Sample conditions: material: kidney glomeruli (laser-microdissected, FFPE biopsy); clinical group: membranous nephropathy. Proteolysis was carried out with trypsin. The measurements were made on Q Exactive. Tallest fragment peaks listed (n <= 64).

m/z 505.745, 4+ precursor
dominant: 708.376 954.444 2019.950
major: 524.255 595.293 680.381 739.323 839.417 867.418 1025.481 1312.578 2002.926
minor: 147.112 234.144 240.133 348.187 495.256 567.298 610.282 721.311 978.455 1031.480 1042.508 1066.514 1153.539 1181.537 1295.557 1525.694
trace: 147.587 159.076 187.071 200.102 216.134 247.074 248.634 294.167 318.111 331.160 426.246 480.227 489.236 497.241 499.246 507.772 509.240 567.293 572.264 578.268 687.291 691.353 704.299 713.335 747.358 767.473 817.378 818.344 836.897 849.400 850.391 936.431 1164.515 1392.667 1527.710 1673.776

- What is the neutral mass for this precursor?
  2018.951 Da, where the mass equals 4 times (m/z − 1.00728).

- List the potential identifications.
  HRTEALMDAQKEDFNSK (confidence 99%)

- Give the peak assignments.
  147.112 y1+ +K, 234.144 y2+ +S, 348.187 y3+ +N, 495.256 y4+ +F, 610.282 y5+ +D, 739.323 y6+ +E, 867.418 y7+ +K, 1066.514 y9+ +AQ, 1181.537 y10+ +D, 1312.578 y11+ +M, 713.335 y12++ +L, 294.167 b2+ +HR, 147.587 b2++, 524.255 b4+ +TE, 595.293 b5+ +A, 708.376 b6+ +L, 839.417 b7+ +M, 954.444 b8+ +D, 1025.481 b9+ +A, 1153.539 b10+ +Q, 1525.694 b13+ +KED, 509.240 b13+++, 216.134 y2-H2O+, 331.160 y3-NH3+, 721.311 y6-H2O+, 849.400 y7-H2O+, 850.391 y7-NH3+, 978.455 y8-NH3+, 489.236 y8-H2O++, 1164.515 y10-NH3+, 1295.557 y11-NH3+, 578.268 b5-NH3+, 691.353 b6-NH3+, 936.431 b8-H2O+, 1392.667 b12-H2O+, 567.298 a5+, 680.381 a6+, 2019.950 p+, 159.076 internal-DA-CO, 187.071 internal-DA, 200.102 internal-AQ, 247.074 internal-MD, 318.111 internal-MDA

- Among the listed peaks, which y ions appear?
  y1, y2, y3, y4, y5, y6, y7, y9, y10, y11 and y12.